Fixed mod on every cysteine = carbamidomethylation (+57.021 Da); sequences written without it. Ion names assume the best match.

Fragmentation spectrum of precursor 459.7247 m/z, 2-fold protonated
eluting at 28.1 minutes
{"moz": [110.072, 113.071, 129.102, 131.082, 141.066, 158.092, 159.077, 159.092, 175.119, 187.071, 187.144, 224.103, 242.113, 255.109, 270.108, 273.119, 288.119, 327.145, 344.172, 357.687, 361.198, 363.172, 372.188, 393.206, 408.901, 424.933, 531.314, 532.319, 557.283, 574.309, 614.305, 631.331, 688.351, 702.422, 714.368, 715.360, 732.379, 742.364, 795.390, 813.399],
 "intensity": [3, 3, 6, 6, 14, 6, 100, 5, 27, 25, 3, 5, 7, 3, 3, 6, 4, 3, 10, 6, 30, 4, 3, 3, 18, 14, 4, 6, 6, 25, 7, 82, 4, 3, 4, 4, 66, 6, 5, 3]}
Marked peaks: 158.092 y1-17, 159.077 a2, 159.092 W immonium, 175.119 y1, 187.071 b2, 255.109 internal TGN-18, 270.108 b3-18, 273.119 internal TGN, 288.119 b3, 344.172 y2-17, 357.687 y6-18^2, 361.198 y2, 372.188 internal TGNV, 393.206 y7-18^2, 557.283 y4-17, 574.309 y4, 614.305 y5-17, 631.331 y5, 714.368 y6-18, 732.379 y6
Best hit: DATGNVWR
Match confidence: 99%
Mods: none
Molecular formula: C39H59N13O13
Precursor mass error: -0.7 ppm
Bonds covered: 5 of 7
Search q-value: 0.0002
Residues whose order the peaks leave open: D1-A2, N5-V6

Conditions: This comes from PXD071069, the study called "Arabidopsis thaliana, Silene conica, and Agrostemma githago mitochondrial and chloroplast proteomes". Experimental condition: organism: Arabidopsis thaliana; strain: Col-0; material: purified chloroplasts from rosette leaves; time: about 9 weeks after sowing; medium: potting mix, short day (10 h light); extract: PreOmics iST lysis, S-trap tryptic digest. The peptides result from digestion with trypsin. Mass spectrometer Q Exactive HF, fragmentation HCD.